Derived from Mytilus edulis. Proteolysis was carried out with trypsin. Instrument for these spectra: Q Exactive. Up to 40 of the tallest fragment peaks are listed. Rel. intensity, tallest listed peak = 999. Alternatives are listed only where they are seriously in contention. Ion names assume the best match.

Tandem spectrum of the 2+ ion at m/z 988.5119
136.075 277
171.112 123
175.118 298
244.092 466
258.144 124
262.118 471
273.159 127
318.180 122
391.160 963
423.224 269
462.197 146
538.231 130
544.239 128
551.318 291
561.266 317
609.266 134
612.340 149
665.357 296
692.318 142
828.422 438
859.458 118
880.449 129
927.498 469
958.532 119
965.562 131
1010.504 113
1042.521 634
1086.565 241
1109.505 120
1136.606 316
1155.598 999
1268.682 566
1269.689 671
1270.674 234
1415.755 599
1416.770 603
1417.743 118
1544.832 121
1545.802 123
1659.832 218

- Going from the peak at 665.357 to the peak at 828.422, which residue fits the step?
  Measured gap 163.065 versus residue mass 163.063: a match to tyrosine (Y).

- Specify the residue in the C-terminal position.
  Lysine, written K.

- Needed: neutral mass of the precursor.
  Computed: 1975.009 Da. Method: (m/z − 1.00728) × 2.

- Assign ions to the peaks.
  1155.598 = y9+; 391.160 = internal FNE; 1269.689 = y10+ iso1; 1042.521 = y8+; 1416.770 = y11+ iso1; 1415.755 = y11+; 1268.682 = y10+; 262.118 = internal FN; 927.498 = y7+; 244.092 = internal NE; 828.422 = y6+; 561.266 = b5+; 665.357 = y5+; 551.318 = y4+; 136.075 = Imm-Y; 423.224 = y3+; 462.197 = internal AFNE; 538.231 = internal FNEF; 544.239 = b5-NH3+; 258.144 = y2-H2O+; 171.112 = b2+; 318.180 = b3+

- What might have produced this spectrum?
  VAFNEFILDVYNKFEK, confident, 99%